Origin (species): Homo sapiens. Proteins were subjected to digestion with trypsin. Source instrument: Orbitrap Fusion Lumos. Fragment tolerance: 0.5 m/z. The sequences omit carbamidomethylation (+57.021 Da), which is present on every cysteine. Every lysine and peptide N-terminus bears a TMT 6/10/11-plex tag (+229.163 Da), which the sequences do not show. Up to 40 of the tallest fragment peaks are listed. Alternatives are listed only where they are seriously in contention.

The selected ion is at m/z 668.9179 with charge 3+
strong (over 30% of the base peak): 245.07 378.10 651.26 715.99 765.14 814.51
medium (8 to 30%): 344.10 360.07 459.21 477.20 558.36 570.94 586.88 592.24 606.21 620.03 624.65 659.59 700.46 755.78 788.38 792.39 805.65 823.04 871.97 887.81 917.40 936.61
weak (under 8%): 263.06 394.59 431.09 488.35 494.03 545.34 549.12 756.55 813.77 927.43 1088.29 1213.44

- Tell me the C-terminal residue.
  Aspartate, i.e. D.

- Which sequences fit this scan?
  GGGSGGGEES(ph)EGEEVDED
Posterior probability: 99%

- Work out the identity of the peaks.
  b_14++ or b_15-H3PO4++ (765.14), b_15++ (814.51), b_14-H3PO4++ (715.99), b_13-H3PO4++ (651.26), y_2-H2O or b_4++ (245.07), y_3 (378.10), b_11-H3PO4++ (558.36), b_17++ (936.61), b_16-H3PO4++ (823.04), b_17-H3PO4++ (887.81), b_13++ (700.46), b_9++ or y_4-H2O (459.21), y_5 (606.21), y_7 (792.39), b_8 (788.38), b_9 (917.40), b_12-H3PO4++ (586.88), b_16++ (871.97), y_4 (477.20), y_3-H2O (360.07), b_14-H2O++ (755.78), b_2 (344.10), b_10-H3PO4++ (494.03), b_4 (488.35), y_2 (263.06), b_8++ (394.59), b_17-H2O++ (927.43), y_9 (1088.29), b_5 (545.34), b_11 (1213.44)

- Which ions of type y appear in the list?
  y2, y3, y4, y5, y7 and y9.

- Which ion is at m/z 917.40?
  The peak at m/z 917.40 is b_9: the first 9 residues (GGGSGGGEE), charge 1+.

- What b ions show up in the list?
  b2, b4, b5, b8, b9, b11, b13, b15, b16 and b17.

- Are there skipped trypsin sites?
  Missed sites: 0.